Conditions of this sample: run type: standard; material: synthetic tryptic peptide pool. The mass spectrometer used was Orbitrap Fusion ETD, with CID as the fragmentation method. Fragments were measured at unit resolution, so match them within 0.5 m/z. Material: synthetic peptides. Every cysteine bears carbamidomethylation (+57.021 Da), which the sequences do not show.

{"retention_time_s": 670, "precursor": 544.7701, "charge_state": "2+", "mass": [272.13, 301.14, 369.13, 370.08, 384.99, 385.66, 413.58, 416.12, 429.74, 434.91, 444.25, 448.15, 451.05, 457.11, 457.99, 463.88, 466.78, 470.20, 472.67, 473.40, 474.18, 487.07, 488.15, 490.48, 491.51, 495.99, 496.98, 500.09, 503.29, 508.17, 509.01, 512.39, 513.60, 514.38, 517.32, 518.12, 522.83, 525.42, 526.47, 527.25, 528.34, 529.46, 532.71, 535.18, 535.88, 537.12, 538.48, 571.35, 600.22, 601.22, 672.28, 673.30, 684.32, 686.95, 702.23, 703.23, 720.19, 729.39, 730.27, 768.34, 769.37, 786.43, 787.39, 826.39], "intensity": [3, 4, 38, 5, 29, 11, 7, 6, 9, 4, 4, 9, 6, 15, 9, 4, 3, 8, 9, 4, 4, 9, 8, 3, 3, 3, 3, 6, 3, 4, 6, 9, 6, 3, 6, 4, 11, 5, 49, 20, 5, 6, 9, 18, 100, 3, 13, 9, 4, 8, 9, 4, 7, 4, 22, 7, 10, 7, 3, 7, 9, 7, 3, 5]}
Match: GSGTGGTTTPPR (99%)
Modified residues: none | Formula: C43H73N15O18 | Monoisotopic mass: 1087.5258 Da | Intensity explained: 42% | Bonds covered: 8 of 11 | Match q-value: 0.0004
Fragment matches: 272.13 [y_2] | 369.13 [y_3] | 470.20 [y_4] | 571.35 [y_5] | 672.28 [y_6] | 729.39 [y_7] | 786.43 [y_8] | 472.67 [y_10++] | 720.19 [b_9] | 768.34 [y_8-H2O] | 500.09 [b_7-H2O] | 601.22 [b_8-H2O] | 702.23 [b_9-H2O] | 535.88 [precursor-H2O++] | 370.08 [y_3 isotope] | 673.30 [y_6 isotope] | 703.23 [b_9-H2O isotope] | 730.27 [y_7 isotope] | 787.39 [y_8 isotope]